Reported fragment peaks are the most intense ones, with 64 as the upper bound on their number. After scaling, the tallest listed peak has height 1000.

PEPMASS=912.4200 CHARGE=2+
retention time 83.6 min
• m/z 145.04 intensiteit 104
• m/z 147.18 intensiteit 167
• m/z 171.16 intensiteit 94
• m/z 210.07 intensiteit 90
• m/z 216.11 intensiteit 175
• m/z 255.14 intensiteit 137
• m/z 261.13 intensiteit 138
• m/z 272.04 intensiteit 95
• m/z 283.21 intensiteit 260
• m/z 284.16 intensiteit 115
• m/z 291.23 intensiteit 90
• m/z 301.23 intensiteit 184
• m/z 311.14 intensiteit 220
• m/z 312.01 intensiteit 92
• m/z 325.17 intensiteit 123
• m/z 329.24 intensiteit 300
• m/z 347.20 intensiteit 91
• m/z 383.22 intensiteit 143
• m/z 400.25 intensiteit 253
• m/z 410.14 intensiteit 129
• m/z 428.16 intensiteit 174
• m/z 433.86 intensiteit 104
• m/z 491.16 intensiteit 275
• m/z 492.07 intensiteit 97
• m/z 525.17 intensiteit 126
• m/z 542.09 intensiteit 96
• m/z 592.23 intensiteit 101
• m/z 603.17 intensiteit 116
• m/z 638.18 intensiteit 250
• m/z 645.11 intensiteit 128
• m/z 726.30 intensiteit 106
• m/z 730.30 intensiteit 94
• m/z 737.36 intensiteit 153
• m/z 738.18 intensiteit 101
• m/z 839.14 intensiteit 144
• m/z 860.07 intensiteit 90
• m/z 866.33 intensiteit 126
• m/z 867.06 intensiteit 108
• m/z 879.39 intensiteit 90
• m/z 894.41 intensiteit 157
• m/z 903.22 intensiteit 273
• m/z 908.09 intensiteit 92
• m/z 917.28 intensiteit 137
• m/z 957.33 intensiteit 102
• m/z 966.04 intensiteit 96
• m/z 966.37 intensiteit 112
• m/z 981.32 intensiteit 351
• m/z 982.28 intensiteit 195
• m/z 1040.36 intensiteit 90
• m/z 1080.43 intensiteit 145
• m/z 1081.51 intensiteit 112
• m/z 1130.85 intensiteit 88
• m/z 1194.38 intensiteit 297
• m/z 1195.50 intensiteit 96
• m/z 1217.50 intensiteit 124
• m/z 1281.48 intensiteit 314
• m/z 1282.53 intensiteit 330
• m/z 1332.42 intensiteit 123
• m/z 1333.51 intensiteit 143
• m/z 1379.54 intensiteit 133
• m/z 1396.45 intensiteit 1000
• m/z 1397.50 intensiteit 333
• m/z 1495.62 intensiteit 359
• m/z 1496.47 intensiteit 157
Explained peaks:
147.18,y1
261.13,y2
491.16,y4
638.18,y5
737.36,y6
866.33,y7
981.32,y8
1080.43,y9
1194.38,y10
1281.48,y11
1396.45,y12
1495.62,y13
216.11,b3
329.24,b4
428.16,b5
1333.51,b13
311.14,b4-H2O
410.14,b5-H2O
525.17,b6-H2O
726.30,b8-H2O
400.25,a5
903.22,precursor-H2O 2+
492.07,y4 iso1
982.28,y8 iso1
1081.51,y9 iso1
1195.50,y10 iso1
1397.50,y12 iso1
1496.47,y13 iso1
Peptide matches:
#1 AGSLVDSNVDEVM(ox)TENK (99%)
PTMs: oxidation on M13; Monoisotopic mass: 1822.8255 Da; Error: -0.0 ppm; Intensity explained: 60%; Bonds covered: 13 of 16; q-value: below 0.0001; Source protein: LEK1 (Cenpf, Q155P7); Measured neutral mass: 1822.825 Da; Residues whose order the peaks leave open: A1-S3, T14-E15

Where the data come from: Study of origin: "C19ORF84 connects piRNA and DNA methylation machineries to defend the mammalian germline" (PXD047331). The sample material stems from Mus musculus. Digestion of the proteins employed trypsin. Mass spectrometer Orbitrap Fusion Lumos, fragmentation HCD. Fragments were measured at unit resolution, so match them within 0.5 m/z.